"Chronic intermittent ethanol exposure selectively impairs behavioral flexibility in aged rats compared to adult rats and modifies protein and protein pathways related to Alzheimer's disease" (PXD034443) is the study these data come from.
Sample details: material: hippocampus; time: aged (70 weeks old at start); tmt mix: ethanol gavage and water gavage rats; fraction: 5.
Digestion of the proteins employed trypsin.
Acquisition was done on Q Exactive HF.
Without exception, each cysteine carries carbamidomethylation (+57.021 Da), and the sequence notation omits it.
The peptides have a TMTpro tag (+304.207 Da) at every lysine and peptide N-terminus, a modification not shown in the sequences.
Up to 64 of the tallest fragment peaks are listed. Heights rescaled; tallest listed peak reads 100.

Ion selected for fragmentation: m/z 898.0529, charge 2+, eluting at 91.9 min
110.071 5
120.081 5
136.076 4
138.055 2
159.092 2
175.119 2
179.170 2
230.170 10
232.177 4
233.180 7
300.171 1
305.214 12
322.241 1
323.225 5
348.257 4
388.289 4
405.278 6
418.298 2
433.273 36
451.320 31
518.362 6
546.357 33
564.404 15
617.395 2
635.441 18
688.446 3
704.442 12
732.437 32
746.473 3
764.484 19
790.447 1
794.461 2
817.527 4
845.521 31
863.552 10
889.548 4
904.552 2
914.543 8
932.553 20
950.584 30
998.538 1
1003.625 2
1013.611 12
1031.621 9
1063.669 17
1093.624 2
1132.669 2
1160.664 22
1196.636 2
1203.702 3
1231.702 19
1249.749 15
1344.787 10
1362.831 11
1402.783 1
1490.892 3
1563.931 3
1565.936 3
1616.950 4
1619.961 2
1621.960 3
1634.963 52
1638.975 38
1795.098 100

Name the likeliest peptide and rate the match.
QLWLSVEALK
Est. probability: 99%

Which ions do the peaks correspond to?
159.092: immonium W, 300.171: LW internal, 305.214: tag ion, 405.278: a1, 433.273: b1, 451.320: y1, 518.362: a2, 546.357: b2, 564.404: y2, 635.441: y3, 704.442: a3, 732.437: b3, 746.473: y4-18, 764.484: y4, 817.527: a4, 845.521: b4, 863.552: y5, 904.552: a5, 914.543: b5-18, 932.553: b5, 950.584: y6, 1003.625: a6, 1013.611: b6-18, 1031.621: b6, 1063.669: y7, 1132.669: a7, 1160.664: b7, 1203.702: a8, 1231.702: b8, 1249.749: y8, 1344.787: b9, 1362.831: y9, 1795.098: parent

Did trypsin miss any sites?
Missed cleavages: none.

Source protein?
MICOS complex subunit Mic60 (Immt, Q3KR86), residues 520 to 529.

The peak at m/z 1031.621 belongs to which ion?
Peak m/z 1031.621 -> b6: the first 6 residues (QLWLSV), charge 1+.